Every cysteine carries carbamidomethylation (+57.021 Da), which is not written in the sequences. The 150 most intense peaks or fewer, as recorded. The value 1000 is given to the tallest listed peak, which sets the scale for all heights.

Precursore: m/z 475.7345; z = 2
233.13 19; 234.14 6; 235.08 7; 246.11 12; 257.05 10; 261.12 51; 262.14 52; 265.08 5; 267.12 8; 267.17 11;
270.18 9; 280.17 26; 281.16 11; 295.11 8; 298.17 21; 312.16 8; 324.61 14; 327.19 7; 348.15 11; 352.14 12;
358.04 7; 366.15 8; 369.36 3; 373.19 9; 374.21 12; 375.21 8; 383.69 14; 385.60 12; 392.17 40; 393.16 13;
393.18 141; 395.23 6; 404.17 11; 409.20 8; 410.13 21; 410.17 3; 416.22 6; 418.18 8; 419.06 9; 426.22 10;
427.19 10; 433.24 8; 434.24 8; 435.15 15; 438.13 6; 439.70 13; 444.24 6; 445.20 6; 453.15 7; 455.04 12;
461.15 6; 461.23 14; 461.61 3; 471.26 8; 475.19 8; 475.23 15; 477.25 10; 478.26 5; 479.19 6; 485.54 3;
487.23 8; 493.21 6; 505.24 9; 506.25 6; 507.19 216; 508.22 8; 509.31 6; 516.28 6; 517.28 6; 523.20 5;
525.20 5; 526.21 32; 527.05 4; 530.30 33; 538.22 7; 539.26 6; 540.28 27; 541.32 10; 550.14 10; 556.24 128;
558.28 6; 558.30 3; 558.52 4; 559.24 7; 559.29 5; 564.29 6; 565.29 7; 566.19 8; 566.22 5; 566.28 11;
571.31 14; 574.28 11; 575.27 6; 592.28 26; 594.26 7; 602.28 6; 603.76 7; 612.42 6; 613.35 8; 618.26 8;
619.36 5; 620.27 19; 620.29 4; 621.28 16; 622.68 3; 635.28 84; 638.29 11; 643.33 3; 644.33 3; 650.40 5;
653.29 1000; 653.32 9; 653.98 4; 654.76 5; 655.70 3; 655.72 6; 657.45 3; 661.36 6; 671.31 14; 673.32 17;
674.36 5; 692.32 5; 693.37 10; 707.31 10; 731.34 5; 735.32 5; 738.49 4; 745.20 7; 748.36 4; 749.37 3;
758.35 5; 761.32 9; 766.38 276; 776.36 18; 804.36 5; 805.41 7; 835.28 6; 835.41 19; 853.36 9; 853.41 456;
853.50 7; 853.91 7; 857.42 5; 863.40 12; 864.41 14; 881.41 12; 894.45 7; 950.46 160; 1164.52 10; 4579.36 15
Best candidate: PSLPYMDK, firm, 99%
Mods: none; Formula: C43H67N9O13S; Share of listed intensity explained: 74%; Protein: OAR protein (CCNA_00974, A0A0H3C6X0); Organism: Caulobacter vibrioides; Neutral mass: 949.454 Da; Specificity: one end was not made by the enzyme
Fragment annotation: [(653.29, "y5"), (853.41, "y7"), (766.38, "y6"), (507.19, "int PYMD"), (950.46, "parent"), (393.18, "y3"), (556.24, "y4"), (635.28, "y5-H2O"), (262.14, "y2"), (261.12, "int PY"), (530.30, "a5"), (540.28, "b5-H2O"), (280.17, "b3-H2O"), (298.17, "b3"), (410.13, "int YMD"), (835.41, "y7-H2O"), (233.13, "int PY-CO"), (776.36, "a7"), (671.31, "b6-H2O"), (383.69, "y6 2+"), (374.21, "int LPY"), (505.24, "int LPYM"), (270.18, "a3"), (295.11, "int YM"), (538.22, "y4-H2O"), (395.23, "b4"), (558.28, "b5"), (234.14, "int PY-CO 13C"), (506.25, "int LPYM 13C"), (804.36, "b7"), (748.36, "y6-H2O"), (749.37, "y6-H2O 13C")]

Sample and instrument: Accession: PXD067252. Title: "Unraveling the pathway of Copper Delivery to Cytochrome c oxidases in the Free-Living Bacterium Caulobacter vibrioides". Sample from Caulobacter vibrioides NA1000. The peptides result from digestion with trypsin. Analysis was carried out on timsTOF Pro.